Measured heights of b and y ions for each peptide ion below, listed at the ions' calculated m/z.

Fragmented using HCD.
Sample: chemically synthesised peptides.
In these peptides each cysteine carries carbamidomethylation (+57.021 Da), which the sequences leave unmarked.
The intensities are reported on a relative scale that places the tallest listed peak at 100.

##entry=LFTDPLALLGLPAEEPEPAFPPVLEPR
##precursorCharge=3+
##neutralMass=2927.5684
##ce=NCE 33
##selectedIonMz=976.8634
MZ 175.119 rel 9.2 ann y1
MZ 261.160 rel 8.7 ann b2
MZ 272.172 rel 45.2 ann y2
MZ 355.713 rel 6.3 ann y6++
MZ 401.214 rel 5.0 ann y3
MZ 404.240 rel 40.9 ann y7++
MZ 477.234 rel 4.8 ann b4
MZ 477.774 rel 2.5 ann y8++
MZ 514.298 rel 6.6 ann y4
MZ 561.819 rel 6.8 ann y10++
MZ 574.287 rel 1.9 ann b5
MZ 613.367 rel 1.6 ann y5
MZ 626.340 rel 3.2 ann y11++
MZ 674.867 rel 2.4 ann y12++
MZ 687.371 rel 2.7 ann b6
MZ 710.420 rel 25.9 ann y6
MZ 758.408 rel 10.5 ann b7
MZ 807.472 rel 100.0 ann y7
MZ 871.492 rel 12.8 ann b8
MZ 887.954 rel 3.4 ann y16++
MZ 954.541 rel 23.5 ann y8
MZ 984.576 rel 5.3 ann b9
MZ 1025.578 rel 7.6 ann y9
MZ 1041.598 rel 12.5 ann b10
MZ 1122.631 rel 72.8 ann y10
MZ 1154.682 rel 7.1 ann b11
MZ 1251.673 rel 5.9 ann y11
MZ 1348.726 rel 44.6 ann y12
MZ 1477.769 rel 2.8 ann y13

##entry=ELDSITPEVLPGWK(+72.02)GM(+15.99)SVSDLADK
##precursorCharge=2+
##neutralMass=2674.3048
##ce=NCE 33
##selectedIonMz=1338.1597
MZ 147.113 rel 17.1 ann y1
MZ 243.134 rel 16.6 ann b2
MZ 262.140 rel 14.5 ann y2
MZ 333.177 rel 22.6 ann y3
MZ 358.161 rel 20.8 ann b3
MZ 445.193 rel 27.7 ann b4
MZ 446.261 rel 10.2 ann y4
MZ 558.277 rel 10.9 ann b5
MZ 561.288 rel 7.6 ann y5
MZ 648.320 rel 29.8 ann y6
MZ 659.325 rel 28.0 ann b6
MZ 747.388 rel 12.2 ann y7
MZ 789.877 rel 20.9 ann y14++
MZ 834.420 rel 26.5 ann y8
MZ 984.488 rel 9.2 ann b9
MZ 1038.477 rel 42.7 ann y10
MZ 1238.593 rel 21.4 ann y11
MZ 1251.647 rel 9.3 ann b12
MZ 1424.673 rel 8.2 ann y12
MZ 1481.694 rel 9.3 ann y13
MZ 1578.747 rel 100.0 ann y14
MZ 1691.831 rel 17.3 ann y15

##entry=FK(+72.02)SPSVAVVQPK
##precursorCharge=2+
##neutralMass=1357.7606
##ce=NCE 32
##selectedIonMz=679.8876
MZ 147.113 rel 25.0 ann y1
MZ 244.166 rel 47.8 ann y2
MZ 321.203 rel 2.4 ann y6++
MZ 348.192 rel 100.0 ann b2
MZ 372.224 rel 16.3 ann y3
MZ 435.224 rel 60.6 ann b3
MZ 462.779 rel 12.4 ann y9++
MZ 471.293 rel 31.0 ann y4
MZ 506.295 rel 10.3 ann y10++
MZ 570.361 rel 10.8 ann y5
MZ 619.309 rel 8.6 ann b5
MZ 641.398 rel 24.8 ann y6
MZ 740.466 rel 8.7 ann y7
MZ 789.414 rel 2.8 ann b7
MZ 827.499 rel 8.1 ann y8
MZ 888.483 rel 1.3 ann b8
MZ 924.551 rel 51.5 ann y9
MZ 987.551 rel 1.7 ann b9
MZ 1011.583 rel 71.8 ann y10
MZ 1115.609 rel 2.8 ann b10
MZ 1211.699 rel 3.3 ann y11

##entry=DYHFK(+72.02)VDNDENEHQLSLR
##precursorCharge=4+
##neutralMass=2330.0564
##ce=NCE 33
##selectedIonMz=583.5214
MZ 175.119 rel 30.4 ann y1
MZ 279.098 rel 1.0 ann b2
MZ 288.203 rel 12.0 ann y2
MZ 375.235 rel 42.2 ann y3
MZ 377.222 rel 22.0 ann y6++
MZ 382.174 rel 20.2 ann b5++
MZ 416.156 rel 79.1 ann b3
MZ 431.708 rel 1.5 ann b6++
MZ 441.743 rel 4.4 ann y7++
MZ 452.216 rel 0.6 ann y11+++
MZ 488.319 rel 47.7 ann y4
MZ 489.222 rel 1.6 ann b7++
MZ 498.765 rel 23.3 ann y8++
MZ 563.225 rel 45.2 ann b4
MZ 563.286 rel 23.8 ann y9++
MZ 590.287 rel 0.8 ann y14+++
MZ 616.378 rel 59.1 ann y5
MZ 620.799 rel 45.8 ann y10++
MZ 677.821 rel 35.0 ann y11++
MZ 684.996 rel 2.1 ann y16+++
MZ 735.334 rel 55.9 ann y12++
MZ 753.437 rel 50.5 ann y6
MZ 763.341 rel 100.0 ann b5
MZ 784.869 rel 9.5 ann y13++
MZ 862.409 rel 20.3 ann b6
MZ 882.479 rel 18.1 ann y7
MZ 977.436 rel 12.8 ann b7
MZ 996.522 rel 20.7 ann y8
MZ 1091.479 rel 1.1 ann b8
MZ 1125.565 rel 6.2 ann y9
MZ 1206.506 rel 1.2 ann b9
MZ 1240.592 rel 3.4 ann y10

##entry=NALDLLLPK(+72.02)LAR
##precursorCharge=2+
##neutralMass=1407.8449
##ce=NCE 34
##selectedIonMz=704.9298
MZ 175.119 rel 13.0 ann y1
MZ 186.087 rel 34.5 ann b2
MZ 246.156 rel 7.9 ann y2
MZ 299.171 rel 26.1 ann b3
MZ 359.240 rel 2.1 ann y3
MZ 385.250 rel 1.5 ann y6++
MZ 414.198 rel 29.5 ann b4
MZ 527.282 rel 12.0 ann b5
MZ 559.356 rel 2.1 ann y4
MZ 640.366 rel 6.8 ann b6
MZ 656.409 rel 100.0 ann y5
MZ 769.493 rel 72.1 ann y6
MZ 882.577 rel 68.7 ann y7
MZ 995.661 rel 36.6 ann y8
MZ 1110.688 rel 76.4 ann y9
MZ 1223.772 rel 24.2 ann y10

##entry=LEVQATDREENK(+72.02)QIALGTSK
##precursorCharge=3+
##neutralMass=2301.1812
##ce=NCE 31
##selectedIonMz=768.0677
MZ 147.113 rel 11.3 ann y1
MZ 234.145 rel 10.5 ann y2
MZ 243.134 rel 100.0 ann b2
MZ 335.193 rel 4.6 ann y3
MZ 342.202 rel 11.6 ann b3
MZ 345.213 rel 1.2 ann y7++
MZ 392.214 rel 19.5 ann y4
MZ 409.243 rel 2.9 ann y8++
MZ 470.261 rel 2.4 ann b4
MZ 505.298 rel 7.4 ann y5
MZ 541.298 rel 4.0 ann b5
MZ 576.335 rel 20.8 ann y6
MZ 689.419 rel 19.1 ann y7
MZ 743.363 rel 9.6 ann b12++
MZ 773.415 rel 7.0 ann y13++
MZ 807.392 rel 3.2 ann b13++
MZ 817.478 rel 9.0 ann y8
MZ 830.929 rel 4.0 ann y14++
MZ 863.934 rel 0.5 ann b14++
MZ 881.453 rel 31.0 ann y15++
MZ 899.453 rel 2.7 ann b15++
MZ 913.474 rel 0.6 ann b8
MZ 916.971 rel 44.2 ann y16++
MZ 981.000 rel 34.6 ann y17++
MZ 1017.594 rel 2.4 ann y9
MZ 1030.535 rel 46.2 ann y18++
MZ 1042.516 rel 0.4 ann b9
MZ 1078.545 rel 2.4 ann b19++
MZ 1095.056 rel 13.6 ann y19++
MZ 1131.637 rel 1.3 ann y10
MZ 1171.559 rel 3.1 ann b10
MZ 1260.679 rel 0.8 ann y11
MZ 1285.602 rel 3.6 ann b11
MZ 1389.722 rel 0.2 ann y12
MZ 1485.718 rel 1.7 ann b12
MZ 1613.777 rel 0.5 ann b13
MZ 1832.935 rel 0.6 ann y16

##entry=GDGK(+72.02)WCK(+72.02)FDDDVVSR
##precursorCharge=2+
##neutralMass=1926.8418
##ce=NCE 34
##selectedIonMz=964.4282
MZ 173.056 rel 7.9 ann b2
MZ 175.119 rel 83.7 ann y1
MZ 262.151 rel 28.1 ann y2
MZ 361.219 rel 21.4 ann y3
MZ 430.193 rel 28.0 ann b4
MZ 460.288 rel 50.0 ann y4
MZ 575.315 rel 30.7 ann y5
MZ 616.273 rel 23.4 ann b5
MZ 690.342 rel 31.3 ann y6
MZ 805.369 rel 50.0 ann y7
MZ 952.437 rel 100.0 ann y8
MZ 1152.553 rel 73.5 ann y9